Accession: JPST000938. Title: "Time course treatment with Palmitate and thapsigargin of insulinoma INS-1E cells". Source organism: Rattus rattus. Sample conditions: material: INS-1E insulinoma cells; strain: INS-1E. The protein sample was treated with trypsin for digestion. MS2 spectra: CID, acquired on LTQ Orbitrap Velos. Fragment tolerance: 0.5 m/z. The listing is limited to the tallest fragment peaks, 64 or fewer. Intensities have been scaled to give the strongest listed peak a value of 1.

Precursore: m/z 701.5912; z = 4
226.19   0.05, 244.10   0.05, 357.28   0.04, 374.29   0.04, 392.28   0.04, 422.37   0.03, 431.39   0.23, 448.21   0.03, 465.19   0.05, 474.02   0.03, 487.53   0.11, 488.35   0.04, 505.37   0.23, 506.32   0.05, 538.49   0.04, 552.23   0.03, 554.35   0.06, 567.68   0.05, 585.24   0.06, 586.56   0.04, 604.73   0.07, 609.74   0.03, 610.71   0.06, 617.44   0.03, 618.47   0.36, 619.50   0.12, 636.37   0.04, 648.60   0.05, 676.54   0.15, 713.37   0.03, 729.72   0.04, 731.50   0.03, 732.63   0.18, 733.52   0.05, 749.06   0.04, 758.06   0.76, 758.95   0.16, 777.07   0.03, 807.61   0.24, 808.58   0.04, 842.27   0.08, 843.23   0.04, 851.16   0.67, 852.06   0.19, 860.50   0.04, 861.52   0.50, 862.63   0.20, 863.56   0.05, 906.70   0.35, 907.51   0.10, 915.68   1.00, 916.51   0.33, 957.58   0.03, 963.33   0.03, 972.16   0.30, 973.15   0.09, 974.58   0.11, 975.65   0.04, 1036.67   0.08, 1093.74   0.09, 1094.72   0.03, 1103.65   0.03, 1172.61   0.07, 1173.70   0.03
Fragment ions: y4 at 448.21, y5 at 585.24, y6 at 713.37, y6^2 at 357.28, y9^2 at 554.35, y11^2 at 676.54, y12^2 at 758.06, y13^2 at 807.61, y14^2 at 851.16, y15^2 at 915.68, y16^2 at 972.16, y17^2 at 1036.67, y18^2 at 1093.74, b1 at 392.28, b2 at 505.37, b3 at 618.47, b4 at 732.63, b5 at 861.52, b5^2 at 431.39, b6 at 974.58, b7 at 1103.65, b6-NH3 at 957.58, b2 13C at 506.32, b3 13C at 619.50, b4 13C at 733.52, b5 13C at 862.63, b6 13C at 975.65
ID: (+304.21)-SLLNEIESVYDEHQEQHSEGR
Assignment confidence: almost certain
Other possibilities: none found
Modifications: an iTRAQ 8-plex tag on the N-terminus | Elemental formula: C111[13C]7H183N34[15N]O44 | Monoisotopic mass: 2802.3363 Da | Precursor error: -0.2 ppm | Backbone bonds with an ion: 14 of 20 | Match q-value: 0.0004 | Residues whose order the peaks leave open: D11-E12, H13-E15, S18-R21